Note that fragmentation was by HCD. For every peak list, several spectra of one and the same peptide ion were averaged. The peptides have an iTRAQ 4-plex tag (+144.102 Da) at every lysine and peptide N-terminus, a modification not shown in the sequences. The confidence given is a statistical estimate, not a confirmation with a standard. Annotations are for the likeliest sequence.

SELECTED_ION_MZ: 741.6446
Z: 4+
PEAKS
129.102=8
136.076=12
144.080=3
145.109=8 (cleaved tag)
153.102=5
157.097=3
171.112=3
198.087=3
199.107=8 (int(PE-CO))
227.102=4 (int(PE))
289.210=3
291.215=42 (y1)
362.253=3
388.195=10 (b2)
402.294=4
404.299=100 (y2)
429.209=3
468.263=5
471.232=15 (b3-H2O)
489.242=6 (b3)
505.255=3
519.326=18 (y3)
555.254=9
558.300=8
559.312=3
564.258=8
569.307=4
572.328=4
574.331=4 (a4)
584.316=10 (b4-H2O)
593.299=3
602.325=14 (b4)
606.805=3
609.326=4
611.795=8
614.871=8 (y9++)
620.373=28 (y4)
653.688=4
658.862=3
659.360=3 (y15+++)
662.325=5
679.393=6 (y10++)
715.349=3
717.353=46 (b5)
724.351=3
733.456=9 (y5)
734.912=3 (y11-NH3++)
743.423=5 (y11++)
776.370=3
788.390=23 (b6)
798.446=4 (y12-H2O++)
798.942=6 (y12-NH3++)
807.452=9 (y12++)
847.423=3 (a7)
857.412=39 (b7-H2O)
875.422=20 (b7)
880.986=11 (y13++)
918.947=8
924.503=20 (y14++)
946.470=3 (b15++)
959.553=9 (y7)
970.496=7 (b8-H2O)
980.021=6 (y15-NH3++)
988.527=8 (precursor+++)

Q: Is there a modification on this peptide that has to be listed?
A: The answer is no.

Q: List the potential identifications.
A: QDTLDASLQSFQQERLPEITDLK
Confidence in the match: 0.99

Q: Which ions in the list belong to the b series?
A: b2, b3, b4, b5, b6, b7 and b15.

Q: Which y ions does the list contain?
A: y1, y2, y3, y4, y5, y7, y9, y10, y11, y12, y13, y14 and y15.

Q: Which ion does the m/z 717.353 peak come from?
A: The ion b5 accounts for m/z 717.353: the first 5 residues (QDTLD), charge 1+.